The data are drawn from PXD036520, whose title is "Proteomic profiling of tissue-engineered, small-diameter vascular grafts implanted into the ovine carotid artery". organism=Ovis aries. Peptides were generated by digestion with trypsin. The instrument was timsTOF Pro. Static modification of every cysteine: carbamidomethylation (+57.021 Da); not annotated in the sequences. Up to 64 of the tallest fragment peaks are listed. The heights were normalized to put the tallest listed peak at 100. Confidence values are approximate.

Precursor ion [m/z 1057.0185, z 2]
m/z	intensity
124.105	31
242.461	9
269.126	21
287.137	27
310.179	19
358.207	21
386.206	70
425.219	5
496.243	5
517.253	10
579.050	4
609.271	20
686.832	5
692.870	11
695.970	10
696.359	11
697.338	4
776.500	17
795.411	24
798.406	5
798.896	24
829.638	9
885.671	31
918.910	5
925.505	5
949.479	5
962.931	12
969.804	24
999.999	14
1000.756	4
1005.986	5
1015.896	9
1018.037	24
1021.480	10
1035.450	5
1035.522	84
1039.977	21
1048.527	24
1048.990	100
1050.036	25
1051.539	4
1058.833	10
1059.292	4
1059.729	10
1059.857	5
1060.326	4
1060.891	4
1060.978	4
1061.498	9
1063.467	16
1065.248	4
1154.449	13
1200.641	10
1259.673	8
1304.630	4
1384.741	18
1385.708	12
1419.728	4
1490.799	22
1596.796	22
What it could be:
1. [Carbamyl]-ATAVMPDGQFKDISLADYK: 80%
Peak assignments: y2+ (310.179), y4+ (496.243), y6+ (696.359), y12+ (1384.741), y12++ (692.870), y14+ (1596.796), y14++ (798.896), y17++ (949.479), y18++ (999.999), b3+ (287.137), b4+ (386.206), b5+ (517.253), b10+ (1061.498), y9-NH3+ (1035.522), b3-H2O+ (269.126), precursor-NH3++ (1048.527)